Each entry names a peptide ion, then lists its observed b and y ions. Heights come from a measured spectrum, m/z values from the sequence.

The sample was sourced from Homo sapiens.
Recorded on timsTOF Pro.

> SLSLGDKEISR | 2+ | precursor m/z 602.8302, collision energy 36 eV
  288.16(0.45) [b3]
  375.24(0.55) [y3]
  504.28(0.35) [y4]
  632.37(1.00) [y5]
  747.40(0.57) [y6]
  804.42(0.40) [y7]
  917.51(0.38) [y8]
  1004.54(0.28) [y9]

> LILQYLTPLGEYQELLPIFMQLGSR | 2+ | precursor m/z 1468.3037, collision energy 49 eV
  319.17(0.97) [y3]
  340.26(0.81) [b3]
  432.26(0.11) [y4]
  468.32(0.09) [b4]
  560.32(0.86) [y5]
  691.36(0.11) [y6]
  744.47(0.52) [b6]
  838.42(0.84) [y7]
  845.51(0.53) [b7]
  1048.56(0.41) [y9]
  1055.65(0.52) [b9]
  1161.64(1.00) [y10]
  1274.73(0.09) [y11]
  1531.83(0.43) [y13]

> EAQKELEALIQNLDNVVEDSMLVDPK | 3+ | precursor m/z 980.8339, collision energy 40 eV
  244.17(1.00) [y2]
  359.19(0.74) [y3]
  458.26(0.62) [y4]
  506.77(0.60) [b9^2+]
  563.31(0.70) [b10^2+]
  566.78(0.70) [y10^2+]
  571.34(0.41) [y5]
  586.28(0.47) [b5]
  627.34(0.81) [b11^2+]
  673.34(0.36) [y12^2+]
  684.36(0.60) [b12^2+]
  699.37(0.29) [b6]
  702.39(0.40) [y6]
  740.90(0.66) [b13^2+]
  789.42(0.47) [y7]
  798.42(0.58) [b14^2+]
  828.41(0.32) [b7]
  855.44(0.76) [b15^2+]
  899.45(0.61) [b8]
  904.44(0.14) [y8]
  904.97(0.50) [b16^2+]
  908.44(0.63) [y16^2+]
  954.51(0.63) [b17^2+]
  964.99(0.48) [y17^2+]
  1012.53(0.36) [b9]
  1019.03(0.50) [b18^2+]
  1021.53(0.35) [y18^2+]
  1033.49(0.96) [y9]
  1057.05(0.22) [y19^2+]
  1121.57(0.58) [y20^2+]
  1125.61(0.46) [b10]
  1132.56(0.53) [y10]
  1231.62(0.48) [y11]
  1242.63(0.27) [y22^2+]
  1253.67(0.26) [b11]
  1291.65(0.51) [b23^2+]
  1345.67(0.47) [y12]
  1349.17(0.52) [b24^2+]
  1367.72(0.13) [b12]
  1460.69(0.23) [y13]
  1595.83(0.27) [b14]

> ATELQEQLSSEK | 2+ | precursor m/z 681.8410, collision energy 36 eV
  302.13(0.60) [b3]
  363.19(0.12) [y3]
  415.22(0.99) [b4]
  450.22(0.97) [y4]
  543.28(0.86) [b5]
  563.30(0.99) [y5]
  672.32(0.91) [b6]
  691.36(0.94) [y6]
  820.40(1.00) [y7]
  948.46(0.94) [y8]
  1061.55(0.73) [y9]
  1190.59(0.43) [y10]

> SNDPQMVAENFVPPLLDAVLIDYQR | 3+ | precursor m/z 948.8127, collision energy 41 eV
  466.24(0.21) [y3]
  542.22(0.18) [b5]
  581.27(0.36) [y4]
  673.26(0.17) [b6]
  694.35(0.32) [y5]
  708.40(0.29) [y12^2+]
  756.92(1.00) [y13^2+]
  772.33(0.41) [b7]
  806.46(0.24) [y14^2+]
  807.44(0.35) [y6]
  843.37(0.10) [b8]
  906.50(0.21) [y7]
  972.41(0.11) [b9]
  977.54(0.19) [y8]
  1086.45(0.15) [b10]
  1086.59(0.21) [y19^2+]
  1092.57(0.15) [y9]
  1205.65(0.17) [y10]
  1233.52(0.28) [b11]
  1332.59(0.13) [b12]
  1415.79(0.03) [y12]
  1512.84(0.05) [y13]

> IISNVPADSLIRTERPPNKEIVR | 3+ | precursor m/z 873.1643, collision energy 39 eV
  747.93(0.91) [y12^2+]
  758.45(0.48) [y6]
  804.47(1.00) [y13^2+]
  1095.62(0.61) [y19^2+]
  1237.70(0.57) [y10]
  1279.74(0.58) [b12]

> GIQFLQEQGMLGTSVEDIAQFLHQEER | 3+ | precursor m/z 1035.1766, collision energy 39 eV
  299.17(0.54) [b3]
  446.24(0.73) [b4]
  559.32(0.64) [b5]
  698.32(0.91) [y5]
  816.43(0.38) [b7]
  850.92(1.00) [y14^2+]
  929.95(0.61) [y16^2+]
  1001.51(0.77) [b9]
  1080.52(0.72) [y19^2+]
  1144.55(0.85) [y20^2+]
  1273.10(0.40) [y22^2+]
  1385.68(0.08) [y11]

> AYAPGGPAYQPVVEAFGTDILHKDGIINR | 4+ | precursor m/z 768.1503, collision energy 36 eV
  235.11(0.60) [b2]
  306.14(1.00) [b3]
  402.25(0.46) [y3]
  517.24(0.50) [b6]
  572.35(0.42) [y5]
  614.29(0.39) [b7]
  647.37(0.75) [y11^2+]
  685.33(0.35) [b8]
  687.38(0.36) [y6]
  697.89(0.69) [y12^2+]
  726.40(0.46) [y13^2+]
  799.94(0.72) [y14^2+]
  815.47(0.49) [y7]
  835.45(0.65) [y15^2+]
  848.39(0.46) [b9]
  899.98(0.39) [y16^2+]
  949.51(0.65) [y17^2+]
  952.53(0.34) [y8]
  976.45(0.32) [b10]
  999.04(0.89) [y18^2+]
  1047.57(0.57) [y19^2+]
  1065.62(0.34) [y9]
  1111.60(0.68) [y20^2+]
  1293.73(0.42) [y11]

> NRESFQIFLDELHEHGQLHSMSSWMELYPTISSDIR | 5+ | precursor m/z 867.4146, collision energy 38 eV
  288.20(0.41) [y2]
  444.74(0.95) [y8^2+]
  526.27(0.99) [y9^2+]
  577.29(0.69) [y5]
  690.38(1.00) [y6]
  762.35(0.32) [b6]
  791.43(0.51) [y7]
  875.44(0.06) [b7]
  888.48(0.34) [y8]
  1041.00(0.61) [b17^2+]
  1051.54(0.29) [y9]
  1164.63(0.48) [y10]
  1209.58(0.34) [b20^2+]

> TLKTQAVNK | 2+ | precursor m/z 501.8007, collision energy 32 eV
  215.14(0.36) [b2]
  559.32(0.36) [y5]
  572.34(0.44) [b5]
  643.38(0.58) [b6]
  660.37(0.36) [y6]
  742.45(0.32) [b7]
  788.46(1.00) [y7]
  901.55(0.21) [y8]

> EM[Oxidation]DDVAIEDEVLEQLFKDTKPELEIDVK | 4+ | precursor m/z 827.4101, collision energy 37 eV
  246.18(0.46) [y2]
  277.09(0.73) [b2]
  471.76(0.49) [y8^2+]
  474.29(0.54) [y4]
  507.14(0.76) [b4]
  586.33(0.82) [y10^2+]
  606.21(0.45) [b5]
  677.24(0.19) [b6]
  716.42(0.54) [y6]
  781.43(0.23) [y13^2+]
  790.33(0.64) [b7]
  837.97(0.52) [y14^2+]
  845.46(0.39) [y7]
  902.00(0.67) [y15^2+]
  919.37(0.45) [b8]
  942.51(1.00) [y8]
  966.52(0.85) [y16^2+]
  1068.49(0.53) [b18^2+]
  1070.61(0.14) [y9]
  1072.60(0.74) [y18^2+]
  1163.44(0.47) [b10]
  1194.63(0.77) [y20^2+]
  1259.15(0.52) [y21^2+]
  1315.69(0.25) [y22^2+]

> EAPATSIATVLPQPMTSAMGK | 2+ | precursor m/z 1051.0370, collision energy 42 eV
  493.24(1.00) [y5]
  670.34(0.86) [b7]
  741.38(0.24) [b8]
  822.38(0.41) [y8]
  842.43(0.80) [b9]
  941.49(0.77) [b10]
  1047.50(0.69) [y10]
  1054.58(0.56) [b11]
  1160.58(0.49) [y11]
  1360.70(0.35) [y13]
  1431.73(0.42) [y14]
  1544.82(0.25) [y15]

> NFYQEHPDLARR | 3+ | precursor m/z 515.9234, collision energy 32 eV
  364.21(0.59) [y6^2+]
  432.74(0.59) [y7^2+]
  497.26(0.53) [y8^2+]
  515.34(0.77) [y4]
  561.29(0.50) [y9^2+]
  630.37(0.41) [y5]
  642.83(0.33) [y10^2+]
  716.36(0.34) [y11^2+]
  727.42(1.00) [y6]
  993.52(0.54) [y8]

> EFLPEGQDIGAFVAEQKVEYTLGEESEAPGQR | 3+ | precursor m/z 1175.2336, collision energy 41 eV
  277.12(0.64) [b2]
  390.20(0.50) [b3]
  528.29(0.42) [y5]
  616.30(0.69) [b5]
  718.84(0.64) [y13^2+]
  744.36(0.17) [y7]
  873.41(0.56) [y8]
  916.40(0.26) [b8]
  1176.57(1.00) [b21^2+]
  1567.75(0.68) [y29^2+]